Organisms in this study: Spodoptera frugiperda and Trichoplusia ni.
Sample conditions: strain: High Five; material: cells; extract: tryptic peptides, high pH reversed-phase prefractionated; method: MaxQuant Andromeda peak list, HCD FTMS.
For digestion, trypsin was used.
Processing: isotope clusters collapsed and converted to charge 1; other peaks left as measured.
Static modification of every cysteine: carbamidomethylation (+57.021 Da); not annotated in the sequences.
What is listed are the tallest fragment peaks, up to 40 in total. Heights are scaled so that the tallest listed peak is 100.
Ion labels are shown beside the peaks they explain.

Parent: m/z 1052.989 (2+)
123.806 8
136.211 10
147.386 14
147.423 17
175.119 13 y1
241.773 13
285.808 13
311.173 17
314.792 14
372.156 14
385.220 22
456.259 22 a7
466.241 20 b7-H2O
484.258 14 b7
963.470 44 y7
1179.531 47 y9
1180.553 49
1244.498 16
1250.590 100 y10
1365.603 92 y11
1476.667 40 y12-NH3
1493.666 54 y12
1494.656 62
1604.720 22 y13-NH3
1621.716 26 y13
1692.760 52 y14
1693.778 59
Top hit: GAGGGLAQQDASECWTEIVR [0.90]
Modified residues: only the fixed ones
Explained intensity: 62%
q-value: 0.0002
From protein: Ubiquitin carboxyl-terminal hydrolase 14 (LOC113503276, A0A7E5WJN0)
Residues: 190-209
Species: Trichoplusia ni
Precursor neutral mass: 2103.963 Da
Order not fixed by the main ion series: G1-L6, S12-E13, C14-V19